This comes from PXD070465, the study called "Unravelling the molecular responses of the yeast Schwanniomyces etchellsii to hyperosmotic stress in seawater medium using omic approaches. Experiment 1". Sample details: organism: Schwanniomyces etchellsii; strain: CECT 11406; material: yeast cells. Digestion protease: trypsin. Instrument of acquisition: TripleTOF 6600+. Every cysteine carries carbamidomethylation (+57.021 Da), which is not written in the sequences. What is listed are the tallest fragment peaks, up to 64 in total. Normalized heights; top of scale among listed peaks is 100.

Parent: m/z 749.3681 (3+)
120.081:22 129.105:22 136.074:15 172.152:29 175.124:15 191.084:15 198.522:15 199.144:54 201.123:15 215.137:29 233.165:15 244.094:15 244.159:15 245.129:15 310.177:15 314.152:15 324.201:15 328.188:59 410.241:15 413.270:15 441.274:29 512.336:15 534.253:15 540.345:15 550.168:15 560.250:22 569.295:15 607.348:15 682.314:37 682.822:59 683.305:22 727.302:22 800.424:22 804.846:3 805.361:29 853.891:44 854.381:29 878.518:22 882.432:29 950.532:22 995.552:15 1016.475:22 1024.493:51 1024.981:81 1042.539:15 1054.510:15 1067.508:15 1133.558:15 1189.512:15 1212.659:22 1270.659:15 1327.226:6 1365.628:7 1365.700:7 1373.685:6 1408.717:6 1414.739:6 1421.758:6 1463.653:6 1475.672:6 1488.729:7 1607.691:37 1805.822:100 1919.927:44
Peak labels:
682.31,y11^2
1607.69,y13
853.89,y14^2
1805.82,y15
1024.49,y17^2
199.14,b2
328.19,b3
441.27,b4
540.35,b5
310.18,b3-18
120.08,imm(F)
Shortlist: {"VVEIVVEDPNESFDDLRDR": "high"}
Mods: none; Calculated mass: 2245.0863 Da; Precursor error: -1.7 ppm; Matched intensity: 32%; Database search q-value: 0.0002; Neutral mass: 2245.082 Da; Residues whose order the peaks leave open: E7-D8, P9-R19